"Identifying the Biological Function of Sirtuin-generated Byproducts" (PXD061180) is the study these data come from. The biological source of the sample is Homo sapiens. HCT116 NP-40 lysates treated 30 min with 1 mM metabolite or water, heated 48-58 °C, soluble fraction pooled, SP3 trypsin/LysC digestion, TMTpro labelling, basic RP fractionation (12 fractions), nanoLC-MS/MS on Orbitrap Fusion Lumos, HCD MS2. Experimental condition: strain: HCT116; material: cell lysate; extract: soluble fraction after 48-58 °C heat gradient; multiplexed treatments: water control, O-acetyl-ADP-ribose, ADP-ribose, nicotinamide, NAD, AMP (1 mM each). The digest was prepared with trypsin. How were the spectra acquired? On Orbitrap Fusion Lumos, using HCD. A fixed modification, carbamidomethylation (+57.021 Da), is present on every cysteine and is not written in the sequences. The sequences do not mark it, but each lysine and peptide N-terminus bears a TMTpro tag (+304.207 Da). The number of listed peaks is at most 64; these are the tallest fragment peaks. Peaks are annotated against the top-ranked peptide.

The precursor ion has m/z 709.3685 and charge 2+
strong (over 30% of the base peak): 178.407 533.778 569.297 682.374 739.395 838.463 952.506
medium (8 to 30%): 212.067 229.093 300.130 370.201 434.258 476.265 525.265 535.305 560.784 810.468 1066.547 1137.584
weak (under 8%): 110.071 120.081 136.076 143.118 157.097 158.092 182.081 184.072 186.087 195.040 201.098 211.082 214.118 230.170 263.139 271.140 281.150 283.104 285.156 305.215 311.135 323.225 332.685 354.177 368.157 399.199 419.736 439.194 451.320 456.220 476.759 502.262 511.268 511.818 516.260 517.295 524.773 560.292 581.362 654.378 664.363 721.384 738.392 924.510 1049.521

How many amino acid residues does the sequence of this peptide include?
It contains 10 residues.

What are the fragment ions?
  182.081 y1
  281.150 y2
  434.258 b1
  535.305 b2
  682.374 b3
  739.395 b4
  838.463 b5
  952.506 b6
  1066.547 b7
  1137.584 b8
  263.139 y2-H2O
  517.295 b2-H2O
  664.363 b3-H2O
  721.384 b4-H2O
  1049.521 b7-NH3
  654.378 a3
  810.468 a5
  924.510 a6
  157.097 int GV
  158.092 int NA-CO
  186.087 int NA
  201.098 int NN-CO
  214.118 int VN
  229.093 int NN
  271.140 int GVN
  285.156 int NAV
  300.130 int NNA
  399.199 int VNNA
  120.081 F immonium
  136.076 Y immonium
  305.215 intact tag

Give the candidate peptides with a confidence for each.
  ETFGVNNAVY | very high

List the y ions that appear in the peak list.
y1 and y2.

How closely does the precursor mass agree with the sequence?
Calculated m/z 709.3678 implies an error of +1.0 ppm.

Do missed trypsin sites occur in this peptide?
None present.